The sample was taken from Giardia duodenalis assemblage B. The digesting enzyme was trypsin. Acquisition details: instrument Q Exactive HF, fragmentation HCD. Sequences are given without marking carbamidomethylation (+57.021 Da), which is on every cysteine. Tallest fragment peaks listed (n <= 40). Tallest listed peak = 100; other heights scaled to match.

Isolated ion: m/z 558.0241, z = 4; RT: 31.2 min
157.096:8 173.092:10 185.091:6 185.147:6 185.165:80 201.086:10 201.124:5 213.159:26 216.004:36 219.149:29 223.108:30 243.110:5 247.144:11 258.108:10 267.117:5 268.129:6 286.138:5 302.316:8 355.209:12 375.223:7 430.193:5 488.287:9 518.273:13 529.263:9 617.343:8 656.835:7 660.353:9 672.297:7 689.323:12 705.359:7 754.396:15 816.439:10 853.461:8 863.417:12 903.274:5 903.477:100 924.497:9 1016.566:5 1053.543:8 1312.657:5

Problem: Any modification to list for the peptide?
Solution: No modification to report.

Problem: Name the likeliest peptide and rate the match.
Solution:
1) FVAEGANMPSTAEAVHVYHAK (99%)

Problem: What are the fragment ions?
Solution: 201.124 [y2-NH3+] | 219.149 [a2+] | 243.110 [int(GAN)] | 247.144 [b2+] | 258.108 [int(AEG)] | 268.129 [int(PST-H2O)] | 286.138 [int(PST)] | 355.209 [y3+] | 518.273 [y4+] | 617.343 [y5+] | 656.835 [y12++] | 672.297 [b7-NH3+] | 689.323 [b7+] | 705.359 [y13++] | 754.396 [y6+] | 853.461 [y7+] | 863.417 [y16++] | 924.497 [y8+] | 1053.543 [y9+] | 1312.657 [y12+]

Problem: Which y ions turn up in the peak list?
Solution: y3, y4, y5, y6, y7, y8, y9, y12, y13 and y16.